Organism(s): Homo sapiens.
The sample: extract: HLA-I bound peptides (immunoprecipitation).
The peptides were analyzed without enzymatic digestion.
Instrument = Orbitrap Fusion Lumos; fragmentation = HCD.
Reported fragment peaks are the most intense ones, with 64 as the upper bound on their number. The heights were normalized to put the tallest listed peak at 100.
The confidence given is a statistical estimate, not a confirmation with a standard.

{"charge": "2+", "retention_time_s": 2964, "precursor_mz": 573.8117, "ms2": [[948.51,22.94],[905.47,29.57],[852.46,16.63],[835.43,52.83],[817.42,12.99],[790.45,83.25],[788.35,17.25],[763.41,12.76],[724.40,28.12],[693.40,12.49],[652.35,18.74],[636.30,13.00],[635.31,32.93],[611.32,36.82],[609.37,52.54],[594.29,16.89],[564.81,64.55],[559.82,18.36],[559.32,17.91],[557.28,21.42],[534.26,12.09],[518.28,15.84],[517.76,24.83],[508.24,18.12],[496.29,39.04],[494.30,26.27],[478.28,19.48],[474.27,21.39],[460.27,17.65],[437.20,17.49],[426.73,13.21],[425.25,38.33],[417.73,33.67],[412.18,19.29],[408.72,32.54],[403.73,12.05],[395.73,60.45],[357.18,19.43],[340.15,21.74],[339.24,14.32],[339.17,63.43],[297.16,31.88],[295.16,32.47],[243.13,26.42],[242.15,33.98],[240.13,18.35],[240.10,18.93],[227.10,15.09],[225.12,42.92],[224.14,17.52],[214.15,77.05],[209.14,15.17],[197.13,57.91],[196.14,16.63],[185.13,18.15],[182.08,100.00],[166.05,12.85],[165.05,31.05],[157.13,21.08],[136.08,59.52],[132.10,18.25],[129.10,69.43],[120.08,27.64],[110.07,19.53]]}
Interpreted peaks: y1 +Y at 182.08, y2 +L at 295.16, y4 +KA at 494.30, y6 +AQ at 693.40, y7 +P at 790.45, y7(2+) at 395.73, y8 +D at 905.47, b2 +QL at 242.15, b3 +D at 357.18, b8 at 852.46, b8(2+) at 426.73, b2-H2O at 224.14, b2-NH3 at 225.12, b3-H2O at 339.17, b3-NH3 at 340.15, b4-NH3 at 437.20, b5-NH3 at 508.24, b6-H2O at 635.31, b6-NH3 at 636.30, b7-H2O at 763.41, b8-NH3 at 835.43, b8-H2O(2+) at 417.73, b9-NH3 at 948.51, b9-H2O(2+) at 474.27, a2 at 214.15, prec-H2O(2+) at 564.81, internal AL-CO at 157.13, internal AL at 185.13, internal PAQ at 297.16, internal DPAQ at 412.18, internal PAQK at 425.25, internal PAQKA at 496.29, internal PAQKAL at 609.37, imm. Y at 136.08
Proposed peptide: QLDPAQKALY [99%]
Calculated mass: 1145.6081 Da; Mass error: +0.7 ppm; Intensity explained: 64%; Bonds covered: 6 of 9; Protein: Zinc finger protein 382 (ZNF382, Q96SR6); Residues: 23-32; Protein's organism: Homo sapiens; Order not shown by the fragments: Q1-L2, A5-Q6, K7-A8